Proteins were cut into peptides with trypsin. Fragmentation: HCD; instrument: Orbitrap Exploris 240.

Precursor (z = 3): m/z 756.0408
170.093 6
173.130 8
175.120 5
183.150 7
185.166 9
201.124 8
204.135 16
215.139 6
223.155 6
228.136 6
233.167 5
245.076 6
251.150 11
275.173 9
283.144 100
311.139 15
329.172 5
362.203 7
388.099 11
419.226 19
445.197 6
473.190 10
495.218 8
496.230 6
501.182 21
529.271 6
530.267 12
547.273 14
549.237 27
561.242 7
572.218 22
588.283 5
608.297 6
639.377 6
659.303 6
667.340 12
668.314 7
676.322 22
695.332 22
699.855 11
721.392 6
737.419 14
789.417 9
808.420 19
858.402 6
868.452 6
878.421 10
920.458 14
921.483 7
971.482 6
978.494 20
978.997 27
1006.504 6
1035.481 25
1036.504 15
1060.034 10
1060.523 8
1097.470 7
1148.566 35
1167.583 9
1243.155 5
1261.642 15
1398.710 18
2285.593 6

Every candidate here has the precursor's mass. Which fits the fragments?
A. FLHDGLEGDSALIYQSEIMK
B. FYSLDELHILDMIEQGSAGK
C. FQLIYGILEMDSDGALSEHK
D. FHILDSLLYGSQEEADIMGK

Final answer: B, FYSLDELHILDMIEQGSAGK. b and y ions with a match: 2 for A, 18 for B, 2 for C and 4 for D.

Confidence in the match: near certain
Peak identities: 173.130 [SL-CO internal]; 201.124 [SL internal]; 204.135 [y2]; 223.155 [LH-CO internal]; 245.076 [DE internal]; 251.150 [LH internal]; 275.173 [y3]; 283.144 [a2]; 311.139 [b2]; 362.203 [y4]; 419.226 [y5]; 445.197 [SLDE internal]; 495.218 [DELH internal]; 529.271 [y6-H2O]; 530.267 [y6-NH3]; 547.273 [y6]; 659.303 [y7-NH3]; 676.322 [y7]; 699.855 [y13(2+)]; 789.417 [y8]; 878.421 [y16(2+)]; 920.458 [y9]; 978.494 [y18(2+)]; 978.997 [y18(2+) isotope]; 1035.481 [y10]; 1060.034 [y19(2+)]; 1060.523 [b19(2+)]; 1148.566 [y11]; 1261.642 [y12]; 1398.710 [y13]